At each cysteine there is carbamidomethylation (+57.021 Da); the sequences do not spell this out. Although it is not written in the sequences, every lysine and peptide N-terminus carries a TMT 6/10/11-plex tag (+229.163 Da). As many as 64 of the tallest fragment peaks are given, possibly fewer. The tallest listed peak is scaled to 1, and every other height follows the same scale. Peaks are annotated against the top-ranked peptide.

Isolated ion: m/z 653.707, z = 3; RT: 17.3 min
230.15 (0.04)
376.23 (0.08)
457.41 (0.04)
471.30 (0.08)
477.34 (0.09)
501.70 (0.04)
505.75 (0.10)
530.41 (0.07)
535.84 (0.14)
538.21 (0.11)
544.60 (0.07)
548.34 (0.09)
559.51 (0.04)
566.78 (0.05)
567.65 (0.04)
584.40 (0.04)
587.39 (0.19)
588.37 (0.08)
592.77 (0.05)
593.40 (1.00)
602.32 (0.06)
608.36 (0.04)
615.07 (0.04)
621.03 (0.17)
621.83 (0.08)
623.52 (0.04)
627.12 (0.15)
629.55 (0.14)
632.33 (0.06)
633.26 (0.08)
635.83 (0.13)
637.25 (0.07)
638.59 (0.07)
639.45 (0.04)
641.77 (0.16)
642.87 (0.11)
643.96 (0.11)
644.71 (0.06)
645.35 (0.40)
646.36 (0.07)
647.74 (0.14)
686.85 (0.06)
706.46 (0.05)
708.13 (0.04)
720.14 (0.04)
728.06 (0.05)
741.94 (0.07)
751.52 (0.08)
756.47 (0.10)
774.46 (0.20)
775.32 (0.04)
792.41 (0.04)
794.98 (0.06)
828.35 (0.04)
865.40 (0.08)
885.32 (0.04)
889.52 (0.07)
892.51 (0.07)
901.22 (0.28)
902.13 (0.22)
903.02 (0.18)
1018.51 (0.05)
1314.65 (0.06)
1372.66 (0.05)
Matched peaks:
376.23: y1 +K
477.34: y2 +T
548.34: y3 +A
645.35: y4 +P
774.46: y5 +E
889.52: y6 +D
1018.51: y7 +E
638.59: y9^2 +QE
1372.66: y10 +P
686.85: y10^2
587.39: b1 +K
471.30: b4^2 +PQE
535.84: b5^2 +E
593.40: b6^2 +D
1314.65: b7 +E
706.46: b8^2 +P
741.94: b9^2 +A
792.41: b10^2 +T
530.41: y3-H2O
756.47: y5-H2O
584.40: b6-H2O^2
559.51: a1
647.74: precursor-H2O^3
588.37: b1 iso1
646.36: y4 iso1
775.32: y5 iso1
Peptide: KPQEEDEPATK
Estimated probability: 0.99
Modified residues: only the fixed ones | Chemical formula: C77[13C]12H146N17[15N]3O28 | Theoretical neutral mass: 1958.0929 Da | Source protein: Transcription factor E2F7 (E2F7, Q96AV8) | Residues: 601-611

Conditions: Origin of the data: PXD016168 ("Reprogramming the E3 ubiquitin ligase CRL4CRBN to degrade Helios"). Derived from Homo sapiens. Experimental condition: run type: fraction series; strain: Jurkat; material: cells; health: T-cell acute lymphoblastic leukemia cell line; time: 4 hours; tmt channels: vehicle (DMSO) x3, ALV1 1 µM, ALV2 1 µM; fraction: 1. Proteins were proteolysed with trypsin. The fragmentation method was CID, and the measurements were made on Orbitrap Fusion Lumos. Low-resolution MS/MS; allow 0.5 m/z on fragment masses.